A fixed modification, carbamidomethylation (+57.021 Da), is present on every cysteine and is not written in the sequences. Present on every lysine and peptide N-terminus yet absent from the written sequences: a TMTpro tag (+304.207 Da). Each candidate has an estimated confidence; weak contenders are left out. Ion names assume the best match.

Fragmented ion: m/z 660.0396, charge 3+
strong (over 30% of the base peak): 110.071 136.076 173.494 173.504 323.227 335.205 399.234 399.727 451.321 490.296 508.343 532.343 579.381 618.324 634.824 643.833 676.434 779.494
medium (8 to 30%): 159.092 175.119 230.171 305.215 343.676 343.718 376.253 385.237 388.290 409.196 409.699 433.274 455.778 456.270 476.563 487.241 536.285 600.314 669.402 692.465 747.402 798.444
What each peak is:
| m/z | ion |
|---|---|
| 110.07 | imm. H |
| 305.22 | cleaved tag |
| 335.21 | b4++ |
| 399.73 | b5++ |
| 433.27 | b2 |
| 451.32 | y1 |
| 456.27 | b6++ |
| 508.34 | y2 |
| 532.34 | b3 |
| 536.29 | b7++ |
| 579.38 | y3 |
| 600.31 | b8++ |
| 634.82 | b9-H2O++ |
| 643.83 | b9++ |
| 669.40 | b4 |
| 692.47 | y4 |
| 779.49 | y5 |
| 798.44 | b5 |
Peptide call: GAVHQ[Deamidated]LCQSLAGK
Estimated probability: 98%
Mods: deamidation on Q5; Chemical formula: C73[13C]14H146N20[15N]4O25S; Precursor mass error: +0.4 ppm; Intensity explained: 53%; Backbone bonds with an ion: 11 of 12; Protein's organism: Mus musculus; Measured neutral mass: 1977.097 Da; Order taken from the database: G1-A2

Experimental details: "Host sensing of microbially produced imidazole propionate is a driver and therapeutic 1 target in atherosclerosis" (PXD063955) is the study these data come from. The analysed material came from Mus musculus. The digesting enzyme was trypsin. Fragmentation was carried out by HCD, with Orbitrap Fusion as the instrument.